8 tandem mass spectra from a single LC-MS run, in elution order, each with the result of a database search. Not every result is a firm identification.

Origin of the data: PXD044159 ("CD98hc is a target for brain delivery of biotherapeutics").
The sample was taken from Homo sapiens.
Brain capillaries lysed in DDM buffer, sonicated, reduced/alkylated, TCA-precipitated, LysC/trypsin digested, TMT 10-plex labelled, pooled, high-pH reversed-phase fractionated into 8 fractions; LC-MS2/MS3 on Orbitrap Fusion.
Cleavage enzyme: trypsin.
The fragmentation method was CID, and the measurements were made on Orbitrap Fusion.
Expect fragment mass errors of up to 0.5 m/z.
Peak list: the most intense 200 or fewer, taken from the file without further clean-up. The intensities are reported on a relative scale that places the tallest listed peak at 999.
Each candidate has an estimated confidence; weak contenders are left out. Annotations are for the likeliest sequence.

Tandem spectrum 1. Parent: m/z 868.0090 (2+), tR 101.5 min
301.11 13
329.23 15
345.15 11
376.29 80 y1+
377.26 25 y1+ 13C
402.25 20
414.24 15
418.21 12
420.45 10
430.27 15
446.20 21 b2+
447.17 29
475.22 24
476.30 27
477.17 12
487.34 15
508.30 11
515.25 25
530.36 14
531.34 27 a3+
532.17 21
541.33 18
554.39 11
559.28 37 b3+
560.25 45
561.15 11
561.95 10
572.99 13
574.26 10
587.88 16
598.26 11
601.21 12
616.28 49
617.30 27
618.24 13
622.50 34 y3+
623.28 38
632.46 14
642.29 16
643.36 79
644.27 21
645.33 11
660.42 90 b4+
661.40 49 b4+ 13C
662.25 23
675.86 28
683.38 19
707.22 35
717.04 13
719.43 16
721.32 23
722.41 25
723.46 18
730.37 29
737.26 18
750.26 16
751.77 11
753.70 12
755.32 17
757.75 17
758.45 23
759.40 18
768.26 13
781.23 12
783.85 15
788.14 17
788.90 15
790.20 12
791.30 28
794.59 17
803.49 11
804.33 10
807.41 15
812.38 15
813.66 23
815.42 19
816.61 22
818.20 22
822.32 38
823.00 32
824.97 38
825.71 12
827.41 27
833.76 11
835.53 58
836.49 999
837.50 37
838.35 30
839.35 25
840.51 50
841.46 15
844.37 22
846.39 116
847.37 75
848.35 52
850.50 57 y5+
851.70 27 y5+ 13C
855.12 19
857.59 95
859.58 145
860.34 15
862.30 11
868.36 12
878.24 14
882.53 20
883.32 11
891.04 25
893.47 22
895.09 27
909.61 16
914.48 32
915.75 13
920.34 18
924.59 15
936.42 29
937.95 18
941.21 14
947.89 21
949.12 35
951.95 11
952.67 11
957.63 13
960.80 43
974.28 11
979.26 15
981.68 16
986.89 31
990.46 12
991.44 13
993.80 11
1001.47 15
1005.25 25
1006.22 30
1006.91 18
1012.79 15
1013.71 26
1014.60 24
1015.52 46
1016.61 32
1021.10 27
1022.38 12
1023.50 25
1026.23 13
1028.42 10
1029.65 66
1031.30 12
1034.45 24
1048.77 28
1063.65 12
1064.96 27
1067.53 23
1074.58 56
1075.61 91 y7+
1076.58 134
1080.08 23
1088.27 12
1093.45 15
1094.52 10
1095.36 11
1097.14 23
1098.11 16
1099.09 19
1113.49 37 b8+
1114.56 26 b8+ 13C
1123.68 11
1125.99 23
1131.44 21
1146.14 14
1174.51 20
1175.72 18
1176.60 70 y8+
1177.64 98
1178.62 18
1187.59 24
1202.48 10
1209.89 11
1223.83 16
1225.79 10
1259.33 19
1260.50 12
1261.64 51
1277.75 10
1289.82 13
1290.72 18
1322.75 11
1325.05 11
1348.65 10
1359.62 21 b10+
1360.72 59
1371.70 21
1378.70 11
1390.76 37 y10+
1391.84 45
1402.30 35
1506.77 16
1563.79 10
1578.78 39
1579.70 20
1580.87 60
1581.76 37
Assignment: [TMT6plex]-DTITPQQ[Deamidated]VFVK[TMT6plex] - 0.75

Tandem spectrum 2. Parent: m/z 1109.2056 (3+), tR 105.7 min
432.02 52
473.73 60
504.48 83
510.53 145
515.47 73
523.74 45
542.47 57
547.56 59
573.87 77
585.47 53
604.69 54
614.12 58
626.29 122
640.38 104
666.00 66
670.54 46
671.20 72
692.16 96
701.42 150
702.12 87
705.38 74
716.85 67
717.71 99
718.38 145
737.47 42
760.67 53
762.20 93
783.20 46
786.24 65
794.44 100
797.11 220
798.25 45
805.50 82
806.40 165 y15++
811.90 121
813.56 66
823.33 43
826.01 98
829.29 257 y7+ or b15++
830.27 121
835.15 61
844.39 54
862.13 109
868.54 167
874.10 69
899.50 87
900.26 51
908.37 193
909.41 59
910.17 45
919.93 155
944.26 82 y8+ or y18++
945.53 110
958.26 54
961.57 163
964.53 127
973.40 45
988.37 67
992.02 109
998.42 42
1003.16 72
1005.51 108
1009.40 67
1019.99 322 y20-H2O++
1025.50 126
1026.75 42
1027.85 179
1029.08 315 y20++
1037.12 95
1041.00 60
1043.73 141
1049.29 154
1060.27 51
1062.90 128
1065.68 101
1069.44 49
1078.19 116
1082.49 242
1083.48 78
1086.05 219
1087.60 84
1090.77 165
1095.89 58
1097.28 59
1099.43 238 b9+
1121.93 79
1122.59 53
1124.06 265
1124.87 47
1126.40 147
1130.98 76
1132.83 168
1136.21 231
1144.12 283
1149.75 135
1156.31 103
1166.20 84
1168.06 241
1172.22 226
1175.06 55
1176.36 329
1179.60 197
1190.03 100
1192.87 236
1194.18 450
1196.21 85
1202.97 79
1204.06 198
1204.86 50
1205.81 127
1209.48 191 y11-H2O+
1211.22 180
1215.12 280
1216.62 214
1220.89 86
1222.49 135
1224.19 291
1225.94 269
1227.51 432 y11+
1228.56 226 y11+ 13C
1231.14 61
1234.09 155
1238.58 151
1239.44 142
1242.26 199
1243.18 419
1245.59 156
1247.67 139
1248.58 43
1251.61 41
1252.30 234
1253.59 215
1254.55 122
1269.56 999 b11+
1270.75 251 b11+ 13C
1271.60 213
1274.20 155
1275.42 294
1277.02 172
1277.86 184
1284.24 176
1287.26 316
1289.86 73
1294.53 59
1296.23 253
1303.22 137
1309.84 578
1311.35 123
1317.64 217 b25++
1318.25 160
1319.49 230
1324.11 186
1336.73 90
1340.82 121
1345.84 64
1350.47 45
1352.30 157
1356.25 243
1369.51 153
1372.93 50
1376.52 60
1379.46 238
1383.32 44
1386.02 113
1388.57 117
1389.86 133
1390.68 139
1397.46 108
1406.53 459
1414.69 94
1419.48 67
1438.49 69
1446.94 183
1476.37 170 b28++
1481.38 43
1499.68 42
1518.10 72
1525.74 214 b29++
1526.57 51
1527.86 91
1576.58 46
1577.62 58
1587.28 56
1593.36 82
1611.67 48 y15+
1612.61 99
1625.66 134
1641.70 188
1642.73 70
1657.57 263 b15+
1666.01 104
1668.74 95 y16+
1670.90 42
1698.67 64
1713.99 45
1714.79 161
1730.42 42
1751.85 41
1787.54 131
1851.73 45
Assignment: [TMT6plex]-GFP[Oxidation]GP[Oxidation]P[Oxidation]GPDGLP[Oxidation]GSMGP[Oxidation]P[Oxidation]GTPSVDHGFLVTR - 0.35

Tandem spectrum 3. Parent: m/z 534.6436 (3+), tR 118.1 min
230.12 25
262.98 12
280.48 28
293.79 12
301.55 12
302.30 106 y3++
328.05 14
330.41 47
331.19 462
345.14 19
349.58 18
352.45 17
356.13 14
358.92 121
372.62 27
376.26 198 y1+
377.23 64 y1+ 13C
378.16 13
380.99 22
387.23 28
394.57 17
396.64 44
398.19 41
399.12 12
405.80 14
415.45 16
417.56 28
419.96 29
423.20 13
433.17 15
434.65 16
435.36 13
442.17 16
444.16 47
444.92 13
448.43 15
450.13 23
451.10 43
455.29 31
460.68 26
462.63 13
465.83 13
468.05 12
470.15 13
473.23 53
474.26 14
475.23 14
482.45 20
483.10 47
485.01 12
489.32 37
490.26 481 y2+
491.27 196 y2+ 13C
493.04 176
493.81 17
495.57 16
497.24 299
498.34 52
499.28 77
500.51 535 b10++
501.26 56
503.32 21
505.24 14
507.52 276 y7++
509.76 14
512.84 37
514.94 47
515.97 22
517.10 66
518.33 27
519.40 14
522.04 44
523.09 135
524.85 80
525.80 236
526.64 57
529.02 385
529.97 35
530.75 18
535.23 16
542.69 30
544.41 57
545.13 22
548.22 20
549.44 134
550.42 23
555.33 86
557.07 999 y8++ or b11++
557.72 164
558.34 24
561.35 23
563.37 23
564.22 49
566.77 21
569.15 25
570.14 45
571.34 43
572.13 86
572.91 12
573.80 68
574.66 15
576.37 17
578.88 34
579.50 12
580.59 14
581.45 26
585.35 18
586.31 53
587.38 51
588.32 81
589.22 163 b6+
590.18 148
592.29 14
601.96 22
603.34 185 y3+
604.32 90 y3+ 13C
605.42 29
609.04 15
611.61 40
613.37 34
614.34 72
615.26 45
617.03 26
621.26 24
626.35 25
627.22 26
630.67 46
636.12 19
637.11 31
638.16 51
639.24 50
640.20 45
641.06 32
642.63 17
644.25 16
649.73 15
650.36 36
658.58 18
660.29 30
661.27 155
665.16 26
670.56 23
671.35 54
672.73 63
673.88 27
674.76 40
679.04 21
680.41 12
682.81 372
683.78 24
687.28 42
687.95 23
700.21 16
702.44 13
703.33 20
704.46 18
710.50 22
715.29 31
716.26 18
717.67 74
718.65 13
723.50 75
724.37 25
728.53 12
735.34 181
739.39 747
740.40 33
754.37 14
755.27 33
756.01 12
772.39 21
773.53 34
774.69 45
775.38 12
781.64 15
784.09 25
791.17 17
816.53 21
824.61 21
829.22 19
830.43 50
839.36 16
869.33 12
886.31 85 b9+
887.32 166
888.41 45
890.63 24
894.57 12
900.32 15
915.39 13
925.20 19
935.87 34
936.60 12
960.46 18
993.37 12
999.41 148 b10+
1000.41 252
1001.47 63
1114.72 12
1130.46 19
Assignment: SPSSMVPSILINK[TMT6plex] - 0.98

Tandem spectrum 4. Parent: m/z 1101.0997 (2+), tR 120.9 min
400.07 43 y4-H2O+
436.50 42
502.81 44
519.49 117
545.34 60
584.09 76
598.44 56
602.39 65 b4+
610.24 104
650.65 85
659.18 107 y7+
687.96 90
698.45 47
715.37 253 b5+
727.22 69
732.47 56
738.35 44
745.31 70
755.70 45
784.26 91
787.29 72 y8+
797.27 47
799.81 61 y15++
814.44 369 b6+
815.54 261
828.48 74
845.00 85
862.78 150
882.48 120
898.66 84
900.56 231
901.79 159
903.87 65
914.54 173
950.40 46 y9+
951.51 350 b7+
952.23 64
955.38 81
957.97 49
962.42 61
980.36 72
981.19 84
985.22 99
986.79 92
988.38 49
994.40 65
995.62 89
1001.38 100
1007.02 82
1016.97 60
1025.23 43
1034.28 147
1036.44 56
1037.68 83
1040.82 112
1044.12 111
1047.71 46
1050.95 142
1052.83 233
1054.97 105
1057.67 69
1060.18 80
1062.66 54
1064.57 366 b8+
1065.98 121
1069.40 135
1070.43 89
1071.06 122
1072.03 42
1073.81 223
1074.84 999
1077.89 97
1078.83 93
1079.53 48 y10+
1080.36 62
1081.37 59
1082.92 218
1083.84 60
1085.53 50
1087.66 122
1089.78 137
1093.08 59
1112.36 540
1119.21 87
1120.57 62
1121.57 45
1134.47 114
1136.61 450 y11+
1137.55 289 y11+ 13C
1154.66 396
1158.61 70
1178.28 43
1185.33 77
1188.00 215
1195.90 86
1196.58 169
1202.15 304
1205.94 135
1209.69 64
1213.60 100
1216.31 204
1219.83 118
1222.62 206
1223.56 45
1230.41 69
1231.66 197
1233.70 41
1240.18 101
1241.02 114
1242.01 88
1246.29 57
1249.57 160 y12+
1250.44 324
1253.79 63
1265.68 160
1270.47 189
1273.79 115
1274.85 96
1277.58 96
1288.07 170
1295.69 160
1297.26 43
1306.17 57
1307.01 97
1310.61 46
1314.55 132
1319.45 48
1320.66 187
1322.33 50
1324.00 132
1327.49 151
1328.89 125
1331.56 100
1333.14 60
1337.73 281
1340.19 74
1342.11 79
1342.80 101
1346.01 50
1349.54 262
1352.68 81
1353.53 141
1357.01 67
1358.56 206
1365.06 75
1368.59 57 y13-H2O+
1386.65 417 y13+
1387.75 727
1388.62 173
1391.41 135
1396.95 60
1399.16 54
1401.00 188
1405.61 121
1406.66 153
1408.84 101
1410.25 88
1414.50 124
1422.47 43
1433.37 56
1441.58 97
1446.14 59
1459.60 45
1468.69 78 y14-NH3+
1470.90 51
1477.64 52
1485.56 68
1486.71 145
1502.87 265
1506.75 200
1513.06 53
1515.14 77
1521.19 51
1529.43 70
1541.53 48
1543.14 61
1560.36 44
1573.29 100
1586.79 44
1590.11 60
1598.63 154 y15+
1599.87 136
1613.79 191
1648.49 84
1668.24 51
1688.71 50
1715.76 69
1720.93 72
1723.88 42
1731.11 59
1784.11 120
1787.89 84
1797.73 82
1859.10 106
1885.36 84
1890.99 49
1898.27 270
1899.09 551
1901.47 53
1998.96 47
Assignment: [TMT6plex]-LASTLVHLGEYQAAVDGAR with an M+1 precursor - 0.85

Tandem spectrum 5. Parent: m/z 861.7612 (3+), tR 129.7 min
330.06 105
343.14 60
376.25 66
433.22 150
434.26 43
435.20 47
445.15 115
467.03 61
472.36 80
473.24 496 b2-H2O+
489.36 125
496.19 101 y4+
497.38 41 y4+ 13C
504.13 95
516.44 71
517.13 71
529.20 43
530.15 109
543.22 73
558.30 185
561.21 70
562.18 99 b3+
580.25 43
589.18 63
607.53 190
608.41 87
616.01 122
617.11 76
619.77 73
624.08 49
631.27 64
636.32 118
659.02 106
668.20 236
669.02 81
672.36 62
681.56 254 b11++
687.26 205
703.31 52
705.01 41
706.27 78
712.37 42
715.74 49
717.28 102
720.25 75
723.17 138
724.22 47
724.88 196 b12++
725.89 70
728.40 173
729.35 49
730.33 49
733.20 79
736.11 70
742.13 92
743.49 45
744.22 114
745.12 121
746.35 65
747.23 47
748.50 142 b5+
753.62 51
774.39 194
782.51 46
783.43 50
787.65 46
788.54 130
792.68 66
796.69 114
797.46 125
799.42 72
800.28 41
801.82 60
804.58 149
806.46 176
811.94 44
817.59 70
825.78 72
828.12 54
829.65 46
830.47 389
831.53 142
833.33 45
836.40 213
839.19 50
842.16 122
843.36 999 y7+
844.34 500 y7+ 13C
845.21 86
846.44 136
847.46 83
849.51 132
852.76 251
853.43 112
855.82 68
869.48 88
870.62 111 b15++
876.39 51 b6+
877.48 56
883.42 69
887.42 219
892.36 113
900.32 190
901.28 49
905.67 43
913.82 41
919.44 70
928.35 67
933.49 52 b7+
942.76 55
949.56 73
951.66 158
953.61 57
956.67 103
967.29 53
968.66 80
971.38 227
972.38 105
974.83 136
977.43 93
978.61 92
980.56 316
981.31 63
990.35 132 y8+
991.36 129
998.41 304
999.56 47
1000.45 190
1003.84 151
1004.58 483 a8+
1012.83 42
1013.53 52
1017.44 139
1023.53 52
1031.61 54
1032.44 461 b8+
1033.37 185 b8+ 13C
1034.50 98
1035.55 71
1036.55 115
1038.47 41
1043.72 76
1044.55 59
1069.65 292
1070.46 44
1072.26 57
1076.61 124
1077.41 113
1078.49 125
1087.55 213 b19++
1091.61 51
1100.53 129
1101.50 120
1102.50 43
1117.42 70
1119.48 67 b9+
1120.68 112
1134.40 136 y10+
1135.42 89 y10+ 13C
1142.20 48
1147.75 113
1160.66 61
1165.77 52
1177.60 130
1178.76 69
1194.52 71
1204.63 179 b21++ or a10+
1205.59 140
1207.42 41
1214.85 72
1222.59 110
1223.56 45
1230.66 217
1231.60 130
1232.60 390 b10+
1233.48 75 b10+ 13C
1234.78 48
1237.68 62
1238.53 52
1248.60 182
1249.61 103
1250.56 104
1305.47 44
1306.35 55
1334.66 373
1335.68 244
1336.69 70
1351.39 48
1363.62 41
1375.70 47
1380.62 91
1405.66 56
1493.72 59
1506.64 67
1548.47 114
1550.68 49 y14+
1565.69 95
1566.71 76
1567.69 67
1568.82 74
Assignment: [TMT6plex]-NFASVQGVSLESGSFPSYSAYR with an M+1 precursor - 0.90

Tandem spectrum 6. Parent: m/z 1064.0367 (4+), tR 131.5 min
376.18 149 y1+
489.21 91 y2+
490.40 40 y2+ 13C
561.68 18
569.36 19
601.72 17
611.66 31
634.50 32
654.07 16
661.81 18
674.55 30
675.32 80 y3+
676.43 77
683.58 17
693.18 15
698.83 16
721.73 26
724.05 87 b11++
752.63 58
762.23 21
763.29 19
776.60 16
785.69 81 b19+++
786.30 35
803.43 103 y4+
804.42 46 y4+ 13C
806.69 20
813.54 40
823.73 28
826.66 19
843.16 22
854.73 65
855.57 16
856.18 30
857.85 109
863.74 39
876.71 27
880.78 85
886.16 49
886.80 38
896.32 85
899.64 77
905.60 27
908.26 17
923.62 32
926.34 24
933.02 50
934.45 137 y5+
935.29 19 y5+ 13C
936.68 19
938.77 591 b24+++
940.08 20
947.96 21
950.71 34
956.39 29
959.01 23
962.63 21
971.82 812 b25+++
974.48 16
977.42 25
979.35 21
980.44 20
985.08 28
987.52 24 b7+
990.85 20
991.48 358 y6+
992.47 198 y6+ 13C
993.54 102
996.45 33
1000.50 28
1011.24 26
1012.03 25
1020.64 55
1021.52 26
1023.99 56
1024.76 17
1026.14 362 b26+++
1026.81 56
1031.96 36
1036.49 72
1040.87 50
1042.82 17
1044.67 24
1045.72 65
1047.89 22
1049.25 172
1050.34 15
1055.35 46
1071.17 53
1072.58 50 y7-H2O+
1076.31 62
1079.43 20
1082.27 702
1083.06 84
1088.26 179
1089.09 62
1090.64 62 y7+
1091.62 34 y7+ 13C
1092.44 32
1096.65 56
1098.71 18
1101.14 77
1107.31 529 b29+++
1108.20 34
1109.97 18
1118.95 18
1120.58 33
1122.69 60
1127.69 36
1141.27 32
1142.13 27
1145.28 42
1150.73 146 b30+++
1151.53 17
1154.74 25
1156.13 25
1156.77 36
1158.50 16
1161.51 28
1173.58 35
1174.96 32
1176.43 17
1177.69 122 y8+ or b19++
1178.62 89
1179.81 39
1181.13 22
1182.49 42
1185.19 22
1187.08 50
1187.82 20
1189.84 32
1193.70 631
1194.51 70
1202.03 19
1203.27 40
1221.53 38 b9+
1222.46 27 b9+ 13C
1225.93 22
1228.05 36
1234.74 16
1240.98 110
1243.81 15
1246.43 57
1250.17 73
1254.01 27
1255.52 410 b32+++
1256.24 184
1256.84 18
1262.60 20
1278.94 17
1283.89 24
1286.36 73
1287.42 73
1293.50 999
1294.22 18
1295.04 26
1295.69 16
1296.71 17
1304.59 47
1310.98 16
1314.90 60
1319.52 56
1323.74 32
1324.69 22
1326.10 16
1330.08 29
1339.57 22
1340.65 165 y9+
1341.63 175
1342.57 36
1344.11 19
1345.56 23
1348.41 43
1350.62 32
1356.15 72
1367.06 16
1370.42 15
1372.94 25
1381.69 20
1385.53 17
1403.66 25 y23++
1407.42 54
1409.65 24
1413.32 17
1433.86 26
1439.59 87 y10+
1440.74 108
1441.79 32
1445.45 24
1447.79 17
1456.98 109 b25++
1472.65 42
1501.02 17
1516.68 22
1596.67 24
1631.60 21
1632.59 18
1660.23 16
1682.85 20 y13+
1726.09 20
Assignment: [TMT6plex]-AAVYQPQPHPQPPPYGHC[Carbamidomethyl]VTDSGVVYSVGMQWLK[TMT6plex] with an M+1 precursor - 0.35; else [TMT6plex]-AAVYQPQPHPQ[Deamidated]PPPYGHC[Carbamidomethyl]VTDSGVVYSVGMQWLK[TMT6plex] - 0.15; else [TMT6plex]-AAVYQPQ[Deamidated]PHPQPPPYGHC[Carbamidomethyl]VTDSGVVYSVGMQWLK[TMT6plex] - 0.10; else [TMT6plex]-AAVYQ[Deamidated]PQPHPQPPPYGHC[Carbamidomethyl]VTDSGVVYSVGMQWLK[TMT6plex] - 0.10

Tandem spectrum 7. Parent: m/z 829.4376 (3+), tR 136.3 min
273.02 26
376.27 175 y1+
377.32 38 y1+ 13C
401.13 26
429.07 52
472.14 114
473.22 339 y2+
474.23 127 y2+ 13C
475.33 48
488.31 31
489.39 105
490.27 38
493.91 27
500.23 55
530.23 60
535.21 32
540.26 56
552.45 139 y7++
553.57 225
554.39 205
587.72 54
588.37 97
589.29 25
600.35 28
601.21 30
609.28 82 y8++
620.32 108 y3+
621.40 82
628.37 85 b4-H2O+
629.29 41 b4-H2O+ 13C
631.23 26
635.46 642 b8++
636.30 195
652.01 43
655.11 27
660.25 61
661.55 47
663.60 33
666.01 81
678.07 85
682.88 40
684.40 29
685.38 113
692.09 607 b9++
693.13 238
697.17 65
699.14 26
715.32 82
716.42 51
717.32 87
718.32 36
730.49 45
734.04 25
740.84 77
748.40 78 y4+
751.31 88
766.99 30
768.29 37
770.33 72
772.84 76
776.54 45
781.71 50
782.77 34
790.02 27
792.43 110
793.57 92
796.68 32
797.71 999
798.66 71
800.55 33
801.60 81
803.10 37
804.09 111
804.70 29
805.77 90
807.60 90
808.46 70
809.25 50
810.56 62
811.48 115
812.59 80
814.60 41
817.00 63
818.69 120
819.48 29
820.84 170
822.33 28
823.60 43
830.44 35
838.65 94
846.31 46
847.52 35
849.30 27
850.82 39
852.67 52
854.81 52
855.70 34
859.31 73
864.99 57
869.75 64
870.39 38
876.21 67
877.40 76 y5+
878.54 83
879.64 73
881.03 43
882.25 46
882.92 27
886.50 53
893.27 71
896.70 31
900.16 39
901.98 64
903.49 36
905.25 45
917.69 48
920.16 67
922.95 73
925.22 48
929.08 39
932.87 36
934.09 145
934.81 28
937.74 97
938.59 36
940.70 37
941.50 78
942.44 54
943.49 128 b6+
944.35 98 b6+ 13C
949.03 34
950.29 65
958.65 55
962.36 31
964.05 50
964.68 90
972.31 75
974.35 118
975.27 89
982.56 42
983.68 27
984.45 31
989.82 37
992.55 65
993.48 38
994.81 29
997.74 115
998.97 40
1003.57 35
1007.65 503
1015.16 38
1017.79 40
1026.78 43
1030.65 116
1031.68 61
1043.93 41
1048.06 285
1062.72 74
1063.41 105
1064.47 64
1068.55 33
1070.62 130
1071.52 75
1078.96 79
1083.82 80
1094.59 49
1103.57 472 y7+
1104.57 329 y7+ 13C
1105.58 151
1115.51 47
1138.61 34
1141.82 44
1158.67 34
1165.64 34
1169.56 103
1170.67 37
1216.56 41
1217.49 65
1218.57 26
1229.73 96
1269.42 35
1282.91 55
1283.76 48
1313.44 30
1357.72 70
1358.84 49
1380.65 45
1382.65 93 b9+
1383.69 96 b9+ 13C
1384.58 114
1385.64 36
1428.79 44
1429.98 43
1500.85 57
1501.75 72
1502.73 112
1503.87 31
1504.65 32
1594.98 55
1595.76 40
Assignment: [TMT6plex]-VLGFC[Carbamidomethyl]HYYLPEEQFPK[TMT6plex] with an M+1 precursor - 0.65

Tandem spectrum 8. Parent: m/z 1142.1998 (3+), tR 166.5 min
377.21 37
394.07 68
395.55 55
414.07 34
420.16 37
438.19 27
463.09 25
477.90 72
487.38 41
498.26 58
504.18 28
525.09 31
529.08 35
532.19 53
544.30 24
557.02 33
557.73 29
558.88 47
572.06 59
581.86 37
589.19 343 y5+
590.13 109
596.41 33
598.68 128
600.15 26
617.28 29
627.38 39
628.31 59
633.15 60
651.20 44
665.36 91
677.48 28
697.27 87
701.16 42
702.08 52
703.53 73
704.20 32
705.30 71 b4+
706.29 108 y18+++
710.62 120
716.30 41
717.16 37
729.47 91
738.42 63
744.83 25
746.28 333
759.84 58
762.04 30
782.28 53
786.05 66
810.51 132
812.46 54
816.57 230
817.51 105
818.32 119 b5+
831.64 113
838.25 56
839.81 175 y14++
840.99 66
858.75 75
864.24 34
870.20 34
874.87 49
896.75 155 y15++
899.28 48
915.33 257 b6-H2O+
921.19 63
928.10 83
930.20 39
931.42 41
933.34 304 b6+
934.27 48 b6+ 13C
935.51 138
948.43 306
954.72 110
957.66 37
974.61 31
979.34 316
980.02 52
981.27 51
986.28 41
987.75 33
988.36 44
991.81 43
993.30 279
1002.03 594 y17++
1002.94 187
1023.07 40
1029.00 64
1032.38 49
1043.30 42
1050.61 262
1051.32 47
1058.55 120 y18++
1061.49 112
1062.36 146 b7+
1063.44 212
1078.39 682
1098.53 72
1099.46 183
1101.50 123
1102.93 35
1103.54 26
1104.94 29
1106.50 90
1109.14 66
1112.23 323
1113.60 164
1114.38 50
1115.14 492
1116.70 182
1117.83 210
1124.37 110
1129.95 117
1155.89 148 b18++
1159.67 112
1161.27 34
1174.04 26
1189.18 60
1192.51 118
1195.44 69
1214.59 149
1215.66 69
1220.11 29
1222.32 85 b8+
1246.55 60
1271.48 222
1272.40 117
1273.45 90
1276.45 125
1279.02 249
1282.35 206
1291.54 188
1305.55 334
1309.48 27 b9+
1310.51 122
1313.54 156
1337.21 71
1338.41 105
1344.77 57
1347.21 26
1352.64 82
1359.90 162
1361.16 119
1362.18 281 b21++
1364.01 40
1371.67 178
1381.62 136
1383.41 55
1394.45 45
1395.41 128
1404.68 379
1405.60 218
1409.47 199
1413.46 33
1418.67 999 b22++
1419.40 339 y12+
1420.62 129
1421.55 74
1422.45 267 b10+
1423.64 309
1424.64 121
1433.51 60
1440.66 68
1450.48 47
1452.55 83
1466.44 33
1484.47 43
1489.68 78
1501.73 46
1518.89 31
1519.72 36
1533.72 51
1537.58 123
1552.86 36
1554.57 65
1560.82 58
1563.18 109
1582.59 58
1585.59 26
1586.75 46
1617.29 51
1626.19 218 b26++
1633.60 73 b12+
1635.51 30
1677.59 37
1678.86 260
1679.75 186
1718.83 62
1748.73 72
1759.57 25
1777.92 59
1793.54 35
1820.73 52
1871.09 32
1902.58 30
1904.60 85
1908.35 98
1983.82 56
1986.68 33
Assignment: [TMT6plex]-AC[Carbamidomethyl]EDIDEC[Carbamidomethyl]SLPNIC[Carbamidomethyl]VFGTC[Carbamidomethyl]HN[Deamidated]LPGLFR - 0.50